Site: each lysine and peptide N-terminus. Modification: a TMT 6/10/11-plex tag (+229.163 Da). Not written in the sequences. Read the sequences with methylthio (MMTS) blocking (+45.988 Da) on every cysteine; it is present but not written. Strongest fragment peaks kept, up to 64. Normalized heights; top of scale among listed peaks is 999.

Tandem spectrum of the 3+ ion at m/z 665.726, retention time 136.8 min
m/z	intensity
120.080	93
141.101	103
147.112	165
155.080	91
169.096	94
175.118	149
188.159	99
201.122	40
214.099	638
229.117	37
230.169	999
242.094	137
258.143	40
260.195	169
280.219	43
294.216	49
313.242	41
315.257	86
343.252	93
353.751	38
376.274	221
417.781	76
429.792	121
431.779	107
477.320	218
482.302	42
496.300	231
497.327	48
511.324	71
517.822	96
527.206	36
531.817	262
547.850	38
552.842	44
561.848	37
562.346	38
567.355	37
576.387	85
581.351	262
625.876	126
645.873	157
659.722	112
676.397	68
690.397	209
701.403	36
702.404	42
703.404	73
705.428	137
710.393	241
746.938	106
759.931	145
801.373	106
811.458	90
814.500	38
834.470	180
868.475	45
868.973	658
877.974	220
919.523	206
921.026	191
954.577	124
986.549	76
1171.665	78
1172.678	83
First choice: KFQEAVEEVTK - 99%
Modifications: only the fixed ones; Chemical formula: C82[13C]12H154N17[15N]3O26; Backbone bonds with an ion: 9 of 10; Precursor neutral mass: 1994.156 Da; Order not shown by the fragments: F2-Q3
Peak identities: 120.080 imm F, 230.169 cleaved tag, 294.216 b1 2+, 376.274 y1, 431.779 b3 2+, 477.320 y2, 496.300 b4 2+, 531.817 b5 2+, 576.387 y3, 581.351 b6 2+, 645.873 b7 2+, 659.722 parent-H2O 3+, 705.428 y4, 710.393 b8 2+, 759.931 b9 2+, 834.470 y5

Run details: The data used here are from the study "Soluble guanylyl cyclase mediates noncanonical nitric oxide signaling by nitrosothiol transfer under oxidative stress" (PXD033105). The study's record names Mus musculus and Rattus norvegicus. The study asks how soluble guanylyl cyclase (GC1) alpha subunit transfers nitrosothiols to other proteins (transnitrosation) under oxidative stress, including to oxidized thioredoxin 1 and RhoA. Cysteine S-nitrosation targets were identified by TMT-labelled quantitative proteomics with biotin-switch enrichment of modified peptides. Digestion protease: trypsin. MS used: Q Exactive HF.